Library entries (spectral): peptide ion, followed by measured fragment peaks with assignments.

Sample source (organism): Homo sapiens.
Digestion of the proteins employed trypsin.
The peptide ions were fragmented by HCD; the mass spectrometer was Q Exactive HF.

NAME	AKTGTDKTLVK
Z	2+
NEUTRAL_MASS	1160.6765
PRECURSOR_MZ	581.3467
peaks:
84.045: 2% | 84.082: 32% Imm-K-NH3 | 129.103: 100% y1-H2O | 129.114: 3% | 130.087: 8% y1-NH3 | 133.076: 3% | 140.108: 6% | 147.113: 13% y1
158.093: 3% | 171.113: 3% | 175.120: 19% | 183.114: 4% b2-NH3 | 200.140: 24% b2 | 212.139: 3% | 230.151: 17% | 239.151: 5%
240.134: 2% | 246.183: 5% y2 | 272.163: 2% | 301.188: 4% b3 | 303.249: 4% | 305.160: 4% | 310.177: 6% | 407.240: 5%
411.226: 8% | 425.251: 10% | 446.281: 2% | 456.245: 3% | 472.774: 3% y9-H2O^2 | 481.782: 10% y9^2 | 498.816: 4% | 499.303: 3%
503.246: 3% | 507.808: 3% | 508.296: 3% b10^2 | 515.274: 5% | 516.318: 6% | 545.829: 7% y10^2 | 563.323: 5% | 571.848: 5%
572.347: 11% p-H2O^2 | 574.278: 3% | 588.413: 3% y5 | 604.295: 2% | 703.437: 3% y6 | 715.406: 4% | 717.380: 4% | 718.456: 3%
774.465: 2% | 788.480: 3% | 789.487: 5% | 794.351: 2% | 804.481: 3% y7 | 816.452: 7% | 861.512: 13% y8 | 862.483: 4%
901.555: 3% | 902.568: 7% | 903.571: 11% | 916.514: 4% b9 | 944.547: 7% y9-H2O | 962.556: 31% y9 | 1015.583: 4% b10 | 1031.624: 6%
//
Probability correct: 0.99